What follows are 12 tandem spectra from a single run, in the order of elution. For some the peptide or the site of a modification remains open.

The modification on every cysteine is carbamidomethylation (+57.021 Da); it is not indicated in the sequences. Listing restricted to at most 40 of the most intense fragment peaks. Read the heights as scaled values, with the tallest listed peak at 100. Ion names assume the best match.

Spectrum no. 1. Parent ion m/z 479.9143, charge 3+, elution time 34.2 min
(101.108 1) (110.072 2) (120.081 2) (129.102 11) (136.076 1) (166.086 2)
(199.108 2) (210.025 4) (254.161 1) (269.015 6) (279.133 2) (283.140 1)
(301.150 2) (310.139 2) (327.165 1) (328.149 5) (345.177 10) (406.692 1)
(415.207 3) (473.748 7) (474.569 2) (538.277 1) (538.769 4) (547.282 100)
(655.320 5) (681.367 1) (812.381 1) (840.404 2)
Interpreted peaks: 166.086 = y1 +F, 840.404 = y7, 547.282 = y9²⁺ +PR, 655.320 = y11²⁺ +TD, 345.177 = b3 +KTD, 538.277 = y9-H2O²⁺, 538.769 = y9-NH3²⁺, 327.165 = b3-H2O, 328.149 = b3-NH3, 101.108 = a1, 254.161 = int PR, 120.081 = immonium F
First choice: KTDPRSMNSRVF - highly likely, 90%
PTMs: none
Calculated monoisotopic mass: 1436.7194 Da
Bond coverage: 4 of 11
Protein match: Heterogeneous nuclear ribonucleoproteins C1/C2 (HNRNPC, P07910)

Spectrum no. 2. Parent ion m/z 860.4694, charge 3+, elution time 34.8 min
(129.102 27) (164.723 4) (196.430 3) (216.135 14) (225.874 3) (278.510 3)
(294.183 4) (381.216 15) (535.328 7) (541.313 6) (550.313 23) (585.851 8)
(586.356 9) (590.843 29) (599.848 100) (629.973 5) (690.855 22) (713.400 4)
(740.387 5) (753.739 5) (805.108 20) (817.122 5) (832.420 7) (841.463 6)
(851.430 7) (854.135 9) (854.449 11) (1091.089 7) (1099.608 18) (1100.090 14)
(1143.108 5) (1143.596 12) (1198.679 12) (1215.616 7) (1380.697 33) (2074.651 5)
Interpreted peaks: 294.183 = y2 +KF, 381.216 = y3 +S, 1380.697 = y12, 690.855 = y12²⁺, 740.387 = y13²⁺ +V, 817.122 = y22³⁺, 550.313 = b10²⁺, 1198.679 = b11 +V, 599.848 = b11²⁺, 841.463 = b15²⁺, 1143.108 = b21²⁺, 541.313 = b10-H2O²⁺, 590.843 = b11-H2O²⁺, 854.135 = prec-H2O³⁺, 854.449 = prec-NH3³⁺, 216.135 = int SK
First choice: ERAKISQGTKVPEEKTTNTVSKF as its M+1 isotope - about even, 60%

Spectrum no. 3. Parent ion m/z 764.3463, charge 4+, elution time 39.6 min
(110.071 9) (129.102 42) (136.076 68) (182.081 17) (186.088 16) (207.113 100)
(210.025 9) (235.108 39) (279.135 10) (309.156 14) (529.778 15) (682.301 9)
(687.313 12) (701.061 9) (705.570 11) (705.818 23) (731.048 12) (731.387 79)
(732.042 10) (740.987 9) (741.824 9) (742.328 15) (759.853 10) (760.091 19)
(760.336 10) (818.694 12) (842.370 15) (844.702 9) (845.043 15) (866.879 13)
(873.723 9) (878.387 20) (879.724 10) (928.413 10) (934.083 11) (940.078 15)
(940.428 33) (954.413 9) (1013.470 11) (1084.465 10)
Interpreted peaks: 182.081 = y1 +Y, 842.370 = y7, 1084.465 = y9 +NQ, 866.879 = y16²⁺, 844.702 = y24³⁺, 878.387 = y25³⁺ +T, 940.078 = y27³⁺ +GQ, 235.108 = b2 +AY, 207.113 = a2, 186.088 = int GQ, 110.071 = immonium H, 136.076 = immonium Y, 845.043 = y24³⁺+i
First choice: AYGQTGSGKTHTMGGDFSGKNQDCSKGIY as its M+2 isotope - highly likely, 90%
PTMs: only the fixed ones
Calculated monoisotopic mass: 3051.3451 Da
Bond coverage: 7 of 28
Protein match: Kinesin-like protein KIF2A (KIF2A, O00139)

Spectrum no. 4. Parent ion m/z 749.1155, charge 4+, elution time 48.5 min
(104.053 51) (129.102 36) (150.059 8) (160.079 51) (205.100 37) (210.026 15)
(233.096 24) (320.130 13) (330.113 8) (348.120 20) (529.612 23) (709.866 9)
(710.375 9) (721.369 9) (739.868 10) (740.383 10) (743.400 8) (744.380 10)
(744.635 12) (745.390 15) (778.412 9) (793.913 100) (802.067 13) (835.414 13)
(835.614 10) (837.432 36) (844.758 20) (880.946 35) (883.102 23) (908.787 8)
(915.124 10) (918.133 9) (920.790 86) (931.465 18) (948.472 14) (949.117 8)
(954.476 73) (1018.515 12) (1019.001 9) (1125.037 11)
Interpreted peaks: 709.866 = y12²⁺, 745.390 = y13²⁺ +A, 793.913 = y14²⁺ +P, 529.612 = y14³⁺, 837.432 = y15²⁺ +S, 880.946 = y16²⁺ +S, 931.465 = y17²⁺ +T, 1018.515 = y19²⁺ +SS, 802.067 = y22³⁺ +RPD, 844.758 = y23³⁺ +Q, 920.790 = y25³⁺ +DL, 954.476 = y26³⁺ +T, 233.096 = b2 +MT, 348.120 = b3 +D, 330.113 = b3-H2O, 205.100 = a2, 320.130 = a3, 104.053 = immonium M
First choice: MTDLQRPDSSTSSPASPAMERRHPQPL as its M+1 isotope - highly likely, 90%
PTMs: none
Calculated monoisotopic mass: 2991.4291 Da
Bond coverage: 12 of 26
Protein match: Synapsin-3 (SYN3, O14994)

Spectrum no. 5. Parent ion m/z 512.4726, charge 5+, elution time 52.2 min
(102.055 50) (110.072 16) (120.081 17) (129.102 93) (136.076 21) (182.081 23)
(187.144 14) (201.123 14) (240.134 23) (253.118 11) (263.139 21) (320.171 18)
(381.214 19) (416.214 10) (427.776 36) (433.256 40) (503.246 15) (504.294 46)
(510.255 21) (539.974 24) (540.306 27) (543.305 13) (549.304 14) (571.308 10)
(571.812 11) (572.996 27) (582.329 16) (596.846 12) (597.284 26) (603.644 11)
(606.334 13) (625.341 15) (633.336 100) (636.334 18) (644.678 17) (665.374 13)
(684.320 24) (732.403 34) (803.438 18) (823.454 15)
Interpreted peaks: 182.081 = y1 +Y, 253.118 = y2 +A, 381.214 = y3 +K, 510.255 = y4 +E, 597.284 = y5 +S, 684.320 = y6 +S, 320.171 = b2 +RY, 433.256 = b3 +L, 504.294 = b4 +A, 633.336 = b5 +E, 732.403 = b6 +V, 803.438 = b7 +A, 823.454 = b15²⁺, 549.304 = b15³⁺, 582.329 = b16³⁺ +V, 625.341 = b17³⁺ +E, 201.123 = int TV, 416.214 = int TGEK, 102.055 = immonium E, 136.076 = immonium Y
First choice: RYLAEVATGEKRATVVESSEKAY as its M+1 isotope - almost certain, 99%
PTMs: none
Calculated monoisotopic mass: 2556.3184 Da
Bond coverage: 14 of 22
Protein match: 14-3-3 protein gamma (YWHAG, P61981)

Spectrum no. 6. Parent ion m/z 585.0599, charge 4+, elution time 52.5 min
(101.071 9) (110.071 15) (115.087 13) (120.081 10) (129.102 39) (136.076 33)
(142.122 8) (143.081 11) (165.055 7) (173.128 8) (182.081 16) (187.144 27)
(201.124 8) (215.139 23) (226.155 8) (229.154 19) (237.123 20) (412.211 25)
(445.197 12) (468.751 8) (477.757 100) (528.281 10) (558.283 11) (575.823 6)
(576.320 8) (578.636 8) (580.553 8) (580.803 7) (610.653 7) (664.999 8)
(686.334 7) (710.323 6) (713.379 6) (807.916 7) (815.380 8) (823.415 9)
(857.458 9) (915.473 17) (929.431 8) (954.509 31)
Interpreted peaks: 182.081 = y1 +Y, 445.197 = b3 +RQC, 558.283 = b4 +L, 686.334 = b5 +Q, 815.380 = b6 +E, 929.431 = b7 +N, 580.553 = prec-NH3⁴⁺, 101.071 = immonium Q, 120.081 = immonium F, 136.076 = immonium Y, 580.803 = prec-NH3⁴⁺+i
First choice: RQCLQENPKFLQEKVKQY as its M+1 isotope - highly likely, 90%
PTMs: only the fixed ones
Calculated monoisotopic mass: 2335.2107 Da
Bond coverage: 6 of 17
Protein match: Presequence protease, mitochondrial (PITRM1, Q5JRX3)

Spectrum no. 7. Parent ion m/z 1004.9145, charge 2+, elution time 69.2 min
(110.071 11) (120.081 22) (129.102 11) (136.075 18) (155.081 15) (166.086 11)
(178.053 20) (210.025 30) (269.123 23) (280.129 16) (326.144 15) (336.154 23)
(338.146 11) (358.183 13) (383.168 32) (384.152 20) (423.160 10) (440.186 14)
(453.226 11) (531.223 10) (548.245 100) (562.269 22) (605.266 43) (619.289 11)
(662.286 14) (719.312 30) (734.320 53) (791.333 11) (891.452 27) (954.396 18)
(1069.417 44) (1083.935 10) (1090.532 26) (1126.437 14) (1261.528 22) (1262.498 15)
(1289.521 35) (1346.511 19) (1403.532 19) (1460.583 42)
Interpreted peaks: 166.086 = y1 +F, 280.129 = y2 +N, 548.245 = y6, 605.266 = y7 +G, 662.286 = y8 +G, 719.312 = y9 +G, 358.183 = b4, 562.269 = b6 +GF, 619.289 = b7 +G, 734.320 = b8 +D, 791.333 = b9 +G, 954.396 = b10 +Y, 1069.417 = b11 +N(deam), 1126.437 = b12 +G, 1289.521 = b13 +Y, 1460.583 = b16 +GGG, 531.223 = y6-NH3, 1261.528 = a13, 155.081 = int GP, 269.123 = int GGGP, 383.168 = int PGGGN, 120.081 = immonium F, 136.075 = immonium Y
First choice: GSGRGFGDGYN(deam)GYGGGPGGGNF as its M+1 isotope - highly likely, 90%
PTMs: deamidation on N11
Calculated monoisotopic mass: 2006.8143 Da
Bond coverage: 14 of 21
Protein match: Heterogeneous nuclear ribonucleoproteins A2/B1 (HNRNPA2B1, P22626)

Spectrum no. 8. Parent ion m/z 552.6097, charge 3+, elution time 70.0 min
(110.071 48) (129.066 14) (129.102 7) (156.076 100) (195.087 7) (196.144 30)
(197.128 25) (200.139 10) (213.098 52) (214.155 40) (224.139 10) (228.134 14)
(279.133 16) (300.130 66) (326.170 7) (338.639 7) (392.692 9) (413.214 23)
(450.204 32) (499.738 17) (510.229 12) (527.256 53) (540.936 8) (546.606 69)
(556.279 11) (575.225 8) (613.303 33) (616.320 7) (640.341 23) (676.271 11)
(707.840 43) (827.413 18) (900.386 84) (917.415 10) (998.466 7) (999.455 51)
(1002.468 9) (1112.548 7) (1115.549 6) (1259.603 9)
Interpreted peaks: 156.076 = y1 +H, 213.098 = y2 +G, 300.130 = y3 +S, 413.214 = y4 +I, 527.256 = y5 +N, 640.341 = y6 +I, 707.840 = y13²⁺, 917.415 = b8, 195.087 = y2-H2O, 510.229 = y5-NH3, 224.139 = b2-H2O, 326.170 = b3-NH3, 392.692 = b7-H2O²⁺, 900.386 = b8-NH3, 450.204 = b8-H2O²⁺, 998.466 = b9-H2O, 999.455 = b9-NH3, 499.738 = b9-H2O²⁺, 1112.548 = b10-NH3, 556.279 = b10-H2O²⁺, 613.303 = b11-H2O²⁺, 214.155 = a2, 546.606 = prec-H2O³⁺, 200.139 = int IN-CO, 228.134 = int IN, 110.071 = immonium H
First choice: QITGRMDDVINISGH - almost certain, 99%
PTMs: none
Calculated monoisotopic mass: 1654.8097 Da
Bond coverage: 8 of 14
Protein match: Acetyl-coenzyme A synthetase 2-like, mitochondrial (ACSS1, Q9NUB1)

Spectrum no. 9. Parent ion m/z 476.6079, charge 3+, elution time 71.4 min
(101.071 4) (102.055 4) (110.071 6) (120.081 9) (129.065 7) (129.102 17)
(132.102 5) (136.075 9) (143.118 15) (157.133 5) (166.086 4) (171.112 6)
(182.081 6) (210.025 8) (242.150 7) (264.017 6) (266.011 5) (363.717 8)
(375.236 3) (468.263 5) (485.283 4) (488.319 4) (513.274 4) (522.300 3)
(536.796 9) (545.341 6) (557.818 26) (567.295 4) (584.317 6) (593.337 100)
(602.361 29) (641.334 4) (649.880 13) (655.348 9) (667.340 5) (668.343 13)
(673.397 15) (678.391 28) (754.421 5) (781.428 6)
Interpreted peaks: 132.102 = y1 +L, 375.236 = y3 +RS, 488.319 = y4 +L, 545.341 = y5 +G, 602.361 = y6 +G, 673.397 = y7 +A, 522.300 = y10²⁺ +RDV, 557.818 = y11²⁺ +A, 593.337 = y12²⁺ +A, 649.880 = y13²⁺ +I, 678.391 = y14²⁺ +G, 129.065 = b2 +AG, 242.150 = b3 +I, 655.348 = b7, 754.421 = b8 +V, 101.071 = a2, 143.118 = int GI-CO, 171.112 = int GI
First choice: AGIAARDVAGGLRSL as its M+1 isotope - almost certain, 99%
PTMs: none
Calculated monoisotopic mass: 1425.8052 Da
Bond coverage: 12 of 14
Protein match: Talin-1 (TLN1, Q9Y490)

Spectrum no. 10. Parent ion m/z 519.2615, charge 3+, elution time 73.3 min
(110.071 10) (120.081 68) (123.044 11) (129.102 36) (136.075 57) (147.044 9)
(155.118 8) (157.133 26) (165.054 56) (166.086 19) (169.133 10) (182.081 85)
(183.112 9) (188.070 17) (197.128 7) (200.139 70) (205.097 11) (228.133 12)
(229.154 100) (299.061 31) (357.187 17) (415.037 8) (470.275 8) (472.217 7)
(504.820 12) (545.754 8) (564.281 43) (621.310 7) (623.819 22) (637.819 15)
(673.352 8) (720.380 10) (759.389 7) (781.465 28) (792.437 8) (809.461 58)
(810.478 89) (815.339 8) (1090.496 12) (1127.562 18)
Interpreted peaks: 182.081 = y1 +Y, 1127.562 = b11, 564.281 = b11²⁺, 637.819 = b12²⁺ +F, 157.133 = a2, 120.081 = immonium F, 136.075 = immonium Y
First choice: ALKGRGWGEGDFVY as its M+1 isotope - about even, 60%

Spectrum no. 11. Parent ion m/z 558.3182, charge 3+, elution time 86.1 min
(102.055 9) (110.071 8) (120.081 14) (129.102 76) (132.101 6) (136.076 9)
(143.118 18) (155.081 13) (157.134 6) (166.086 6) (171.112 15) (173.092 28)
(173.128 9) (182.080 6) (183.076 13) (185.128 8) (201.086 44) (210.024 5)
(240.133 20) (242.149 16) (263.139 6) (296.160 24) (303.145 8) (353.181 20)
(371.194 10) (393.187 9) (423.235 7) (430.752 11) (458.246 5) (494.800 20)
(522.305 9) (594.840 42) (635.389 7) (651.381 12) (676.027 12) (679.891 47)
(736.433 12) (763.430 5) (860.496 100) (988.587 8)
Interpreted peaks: 166.086 = y1 +F, 423.235 = y3 +TR, 522.305 = y4 +V, 635.389 = y5 +L, 860.496 = y7 +PQ, 430.752 = y7²⁺, 988.587 = y8 +K, 494.800 = y8²⁺, 594.840 = y10²⁺ +AE, 651.381 = y11²⁺ +L, 679.891 = y12²⁺ +G, 736.433 = y13²⁺ +L, 201.086 = b2 +EA, 371.194 = b4 +LG, 183.076 = b2-H2O, 296.160 = b3-H2O, 353.181 = b4-H2O, 102.055 = a1, 173.092 = a2, 143.118 = int LG-CO, 157.134 = int AL-CO, 171.112 = int LG, 185.128 = int AL, 242.149 = int QL, 120.081 = immonium F
First choice: EALGLAEKPQLVTRF as its M+1 isotope - almost certain, 99%
PTMs: none
Calculated monoisotopic mass: 1670.9356 Da
Bond coverage: 10 of 14
Protein match: Synaptojanin-1 (SYNJ1, O43426)

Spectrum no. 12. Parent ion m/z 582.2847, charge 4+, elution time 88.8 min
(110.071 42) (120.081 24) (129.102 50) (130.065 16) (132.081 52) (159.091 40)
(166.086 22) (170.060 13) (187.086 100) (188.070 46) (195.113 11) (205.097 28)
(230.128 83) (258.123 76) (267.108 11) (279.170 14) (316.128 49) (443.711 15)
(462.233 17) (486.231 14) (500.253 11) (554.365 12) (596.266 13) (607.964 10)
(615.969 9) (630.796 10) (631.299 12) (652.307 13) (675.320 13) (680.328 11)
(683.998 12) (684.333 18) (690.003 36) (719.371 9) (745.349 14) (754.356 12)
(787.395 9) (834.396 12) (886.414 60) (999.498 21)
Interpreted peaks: 205.097 = y1 +W, 462.233 = y3 +KE, 719.371 = y6 +ASV, 834.396 = y7 +D, 630.796 = y11²⁺, 680.328 = y12²⁺ +V, 787.395 = y14²⁺ +TL, 652.307 = y17³⁺ +DEH, 690.003 = y18³⁺ +L, 258.123 = b2 +AW, 486.231 = b4 +LD, 187.086 = y1-H2O, 316.128 = y2-H2O, 230.128 = a2, 267.108 = int EH, 110.071 = immonium H, 159.091 = immonium W, 631.299 = y11²⁺+i
First choice: AWLDEHTLVTTSHDASVKEW as its M+1 isotope - almost certain, 99%
PTMs: none
Calculated monoisotopic mass: 2324.1073 Da
Bond coverage: 10 of 19
Protein match: WD repeat-containing protein 1 (WDR1, O75083)

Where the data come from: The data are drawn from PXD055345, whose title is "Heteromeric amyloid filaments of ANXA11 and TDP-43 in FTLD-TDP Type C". Organism: Homo sapiens. Conditions of this sample: material: prefrontal cortex, sarkosyl-insoluble filament extract; clinical group: FTLD-TDP type C; extract: sarkosyl-insoluble, chymotrypsin digest; fraction: 4. Proteins were subjected to digestion with chymotrypsin. Fragmentation: HCD; instrument: Q Exactive Plus.